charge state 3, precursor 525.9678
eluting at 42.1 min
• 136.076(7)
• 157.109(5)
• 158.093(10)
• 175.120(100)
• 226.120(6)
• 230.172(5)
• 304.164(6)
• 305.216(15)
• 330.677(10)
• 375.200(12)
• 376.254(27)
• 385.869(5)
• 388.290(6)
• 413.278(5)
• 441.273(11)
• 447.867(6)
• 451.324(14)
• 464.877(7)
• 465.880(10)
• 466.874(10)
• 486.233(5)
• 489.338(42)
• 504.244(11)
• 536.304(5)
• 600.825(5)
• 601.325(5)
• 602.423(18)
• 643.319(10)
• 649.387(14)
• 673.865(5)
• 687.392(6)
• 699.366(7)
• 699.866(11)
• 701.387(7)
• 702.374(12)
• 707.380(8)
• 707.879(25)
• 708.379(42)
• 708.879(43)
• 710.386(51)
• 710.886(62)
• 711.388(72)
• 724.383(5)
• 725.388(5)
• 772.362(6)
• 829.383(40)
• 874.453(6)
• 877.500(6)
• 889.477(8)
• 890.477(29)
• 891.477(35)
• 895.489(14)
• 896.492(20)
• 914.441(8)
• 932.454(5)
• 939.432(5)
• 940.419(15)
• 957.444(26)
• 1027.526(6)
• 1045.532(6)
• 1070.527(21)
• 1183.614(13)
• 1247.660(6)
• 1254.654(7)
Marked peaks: 175.120 (y1 +R), 304.164 (y2 +E), 375.200 (y3 +A), 504.244 (y4 +E), 330.677 (y5^2+ +R), 600.825 (y10^2+), 376.254 (b1 +[TMTpro]-A), 489.338 (b2 +L), 602.423 (b3 +L), 701.387 (b10^2+), 157.109 (y1-H2O), 158.093 (y1-NH3), 486.233 (y4-H2O), 643.319 (y5-NH3), 772.362 (y6-NH3), 829.383 (y7-NH3), 957.444 (y8-NH3), 1070.527 (y9-NH3), 1183.614 (y10-NH3), 305.216 (cleaved tag), 601.325 (y10^2+ M+1)
Possible sequences:
1. [TMTpro]-ALLQGEREAER, 0.99
Molecular formula: C60[13C]7H115N19[15N]2O22
Error: +7.3 ppm
Protein: Pleckstrin homology-like domain family B member 1 (Phldb1, Q6PDH0)
Organism: Mus musculus
Residues the ladder does not order: Q4-E6

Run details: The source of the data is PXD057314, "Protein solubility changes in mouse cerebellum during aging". The sample was prepared from Mus musculus. The study examines how protein solubility in mouse cerebellum changes with age, profiling soluble and insoluble (insolubilome) tissue fractions. Samples were pooled in one 18-plex TMT set, and each run is one basic pH reverse phase fraction of that pooled mix. Experimental condition: run type: fraction series; material: cerebellum; fraction: 64. Peptides were produced with trypsin as the protease. Spectra from Orbitrap Exploris 480, fragmentation method HCD.